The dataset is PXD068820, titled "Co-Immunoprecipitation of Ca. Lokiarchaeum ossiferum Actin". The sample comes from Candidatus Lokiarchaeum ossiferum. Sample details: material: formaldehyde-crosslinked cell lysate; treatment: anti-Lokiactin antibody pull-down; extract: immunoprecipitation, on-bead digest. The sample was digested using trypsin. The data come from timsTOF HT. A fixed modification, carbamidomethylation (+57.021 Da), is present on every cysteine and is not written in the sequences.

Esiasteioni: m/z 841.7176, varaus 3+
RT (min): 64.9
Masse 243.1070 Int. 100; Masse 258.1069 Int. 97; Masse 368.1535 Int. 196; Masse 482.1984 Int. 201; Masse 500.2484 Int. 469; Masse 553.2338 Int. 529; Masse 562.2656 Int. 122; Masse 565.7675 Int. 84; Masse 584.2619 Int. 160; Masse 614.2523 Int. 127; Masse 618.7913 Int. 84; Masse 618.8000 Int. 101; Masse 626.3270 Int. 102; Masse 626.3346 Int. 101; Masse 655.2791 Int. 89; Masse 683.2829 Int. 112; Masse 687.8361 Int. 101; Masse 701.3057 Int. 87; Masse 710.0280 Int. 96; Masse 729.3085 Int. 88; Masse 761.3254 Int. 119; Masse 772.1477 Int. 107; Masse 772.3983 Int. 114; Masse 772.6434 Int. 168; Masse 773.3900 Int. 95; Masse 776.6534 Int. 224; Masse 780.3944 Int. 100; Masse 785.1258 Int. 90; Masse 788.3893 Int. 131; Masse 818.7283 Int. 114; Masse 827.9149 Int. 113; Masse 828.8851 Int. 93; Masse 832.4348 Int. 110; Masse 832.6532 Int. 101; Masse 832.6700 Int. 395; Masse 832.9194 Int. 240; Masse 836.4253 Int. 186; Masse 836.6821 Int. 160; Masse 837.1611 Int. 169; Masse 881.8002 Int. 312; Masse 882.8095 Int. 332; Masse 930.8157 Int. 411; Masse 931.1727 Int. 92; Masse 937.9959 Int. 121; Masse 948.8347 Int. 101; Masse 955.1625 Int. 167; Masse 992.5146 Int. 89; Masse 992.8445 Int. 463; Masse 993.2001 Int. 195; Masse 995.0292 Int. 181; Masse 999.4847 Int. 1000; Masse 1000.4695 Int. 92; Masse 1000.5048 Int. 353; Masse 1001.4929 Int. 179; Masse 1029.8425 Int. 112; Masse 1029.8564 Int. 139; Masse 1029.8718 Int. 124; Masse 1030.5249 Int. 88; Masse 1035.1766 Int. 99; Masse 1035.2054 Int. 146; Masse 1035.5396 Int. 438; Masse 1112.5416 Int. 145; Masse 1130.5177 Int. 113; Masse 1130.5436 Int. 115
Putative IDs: no reliable match
Observed mass: 2522.131 Da